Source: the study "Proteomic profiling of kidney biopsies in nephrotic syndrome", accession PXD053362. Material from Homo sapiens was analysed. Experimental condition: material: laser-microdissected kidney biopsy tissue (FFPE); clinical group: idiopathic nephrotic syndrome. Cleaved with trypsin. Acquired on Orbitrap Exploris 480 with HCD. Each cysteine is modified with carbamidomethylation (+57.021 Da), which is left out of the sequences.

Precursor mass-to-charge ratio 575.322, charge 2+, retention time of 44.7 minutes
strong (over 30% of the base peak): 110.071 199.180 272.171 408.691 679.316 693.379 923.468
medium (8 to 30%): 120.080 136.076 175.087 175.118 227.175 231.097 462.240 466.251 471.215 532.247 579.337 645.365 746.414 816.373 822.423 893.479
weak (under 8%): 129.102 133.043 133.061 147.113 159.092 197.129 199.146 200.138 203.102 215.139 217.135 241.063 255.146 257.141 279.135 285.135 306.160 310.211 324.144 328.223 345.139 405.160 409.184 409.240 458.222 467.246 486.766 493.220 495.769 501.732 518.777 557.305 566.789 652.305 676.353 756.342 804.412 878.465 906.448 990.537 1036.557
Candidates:
* LITENLGHPR (very high)
Calculated mass: 1148.6302 Da | Matched intensity: 57% | Bond coverage: 8 of 9 | Species: Homo sapiens | Order not shown by the fragments: G7-H8
Labelled peaks: 175.12 (y1) | 272.17 (y2) | 466.25 (y4) | 579.34 (y5) | 693.38 (y6) | 822.42 (y7) | 923.47 (y8) | 462.24 (y8 2+) | 1036.56 (y9) | 518.78 (y9 2+) | 227.18 (b2) | 328.22 (b3) | 878.47 (b8) | 255.15 (y2-NH3) | 676.35 (y6-NH3) | 804.41 (y7-H2O) | 906.45 (y8-NH3) | 310.21 (b3-H2O) | 199.18 (a2) | 197.13 (int. IT-H2O) | 203.10 (int. TE-CO) | 215.14 (int. IT) | 231.10 (int. TE) | 345.14 (int. TEN) | 458.22 (int. ITEN) | 110.07 (imm H)